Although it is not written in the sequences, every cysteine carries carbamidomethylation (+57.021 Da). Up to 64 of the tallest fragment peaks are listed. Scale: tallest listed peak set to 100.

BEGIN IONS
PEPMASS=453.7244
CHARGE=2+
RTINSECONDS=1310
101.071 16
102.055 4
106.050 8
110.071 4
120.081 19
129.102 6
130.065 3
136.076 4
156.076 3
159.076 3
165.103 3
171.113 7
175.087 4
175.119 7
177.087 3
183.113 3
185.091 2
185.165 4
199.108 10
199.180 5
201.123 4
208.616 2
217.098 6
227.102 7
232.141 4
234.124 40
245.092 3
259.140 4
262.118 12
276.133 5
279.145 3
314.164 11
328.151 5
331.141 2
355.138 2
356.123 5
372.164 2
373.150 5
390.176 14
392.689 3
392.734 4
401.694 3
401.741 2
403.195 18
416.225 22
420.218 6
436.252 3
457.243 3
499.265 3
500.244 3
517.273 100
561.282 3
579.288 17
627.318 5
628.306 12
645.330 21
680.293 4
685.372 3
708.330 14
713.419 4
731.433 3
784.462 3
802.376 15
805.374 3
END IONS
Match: NFQPSTGR - almost certain, 99%
Mods: none
Elemental formula: C38H59N13O13
Monoisotopic mass: 905.4355 Da
Share of listed intensity explained: 60%
Source protein: pyruvate carboxylase (BN1205_032410, V4YQK1)
Observed mass: 905.434 Da
Residues the ladder does not order: N1-F2, S5-T6
Labelled peaks:
- y5, 517.273
- a2, 234.124
- y6, 645.330
- immonium F, 120.081
- y4-NH3, 403.195
- immonium Q, 101.071
- b3, 390.176
- y6-NH3, 628.306
- b2, 262.118
- y6-H2O 2+, 314.164
- y1, 175.119
- y4, 420.218
- y6-H2O, 627.318
- internal FQ, 276.133
- b3-NH3, 373.150
- y2, 232.141
- y5 2+, 259.140
- b2-NH3, 245.092
- y5-H2O, 499.265
- internal TG, 159.076
- y5-NH3, 500.244
- b3-H2O, 372.164
- internal PS, 185.091

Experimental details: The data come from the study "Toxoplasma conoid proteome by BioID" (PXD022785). The specimen is from Toxoplasma gondii RH. Experimental condition: strain: RH Δku80 TATi; material: tachyzoites; treatment: biotin; dose: 150 µM; time: 24 h; medium: ED1 medium in human foreskin fibroblasts; extract: streptavidin pulldown. Cleaved with trypsin. Data were collected on Q Exactive.